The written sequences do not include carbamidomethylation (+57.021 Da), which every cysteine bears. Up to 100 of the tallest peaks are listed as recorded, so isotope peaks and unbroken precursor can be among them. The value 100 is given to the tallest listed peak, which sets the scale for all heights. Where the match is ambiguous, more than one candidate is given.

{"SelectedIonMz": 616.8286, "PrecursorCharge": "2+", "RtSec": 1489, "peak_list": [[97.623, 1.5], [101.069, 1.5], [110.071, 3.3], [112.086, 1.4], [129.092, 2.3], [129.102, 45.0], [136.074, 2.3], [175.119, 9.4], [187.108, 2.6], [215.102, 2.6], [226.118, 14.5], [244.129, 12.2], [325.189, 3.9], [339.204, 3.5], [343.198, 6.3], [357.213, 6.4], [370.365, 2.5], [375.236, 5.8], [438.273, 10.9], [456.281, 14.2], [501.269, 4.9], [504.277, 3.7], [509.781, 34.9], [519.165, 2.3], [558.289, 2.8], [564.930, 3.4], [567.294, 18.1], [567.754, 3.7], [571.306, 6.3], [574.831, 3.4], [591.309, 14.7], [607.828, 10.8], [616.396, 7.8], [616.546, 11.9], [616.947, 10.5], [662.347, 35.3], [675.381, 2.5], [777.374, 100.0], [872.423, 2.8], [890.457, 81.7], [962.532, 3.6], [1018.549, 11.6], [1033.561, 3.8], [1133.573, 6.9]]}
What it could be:
  KDIVGAAETGSGK (90%)
Chemical formula: C51H89N15O20
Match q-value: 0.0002
From protein: ATP-dependent RNA helicase (TGME49_270620, S8EYD0)
Position in protein: 272-284
Residues whose order the peaks leave open: K1-D2, G5-K13
Assignments: 129.102 is y1-H2O, 187.108 is y2-NH3, 226.118 is b2-H2O, 244.129 is b2, 339.204 is b3-H2O, 357.213 is b3, 438.273 is b4-H2O, 456.281 is b4, 607.828 is prec-H2O^2+, 777.374 is y9

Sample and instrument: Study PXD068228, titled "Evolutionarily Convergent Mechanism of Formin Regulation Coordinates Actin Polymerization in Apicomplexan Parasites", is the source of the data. The biological material was derived from Toxoplasma gondii ME49. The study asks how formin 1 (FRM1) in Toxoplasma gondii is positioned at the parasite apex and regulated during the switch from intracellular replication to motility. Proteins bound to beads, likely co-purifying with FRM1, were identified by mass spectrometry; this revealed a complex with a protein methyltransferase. The sample: strain: ME49; extract: in-gel tryptic digest. The digestion used trypsin. The instrument in this experiment was Orbitrap Eclipse.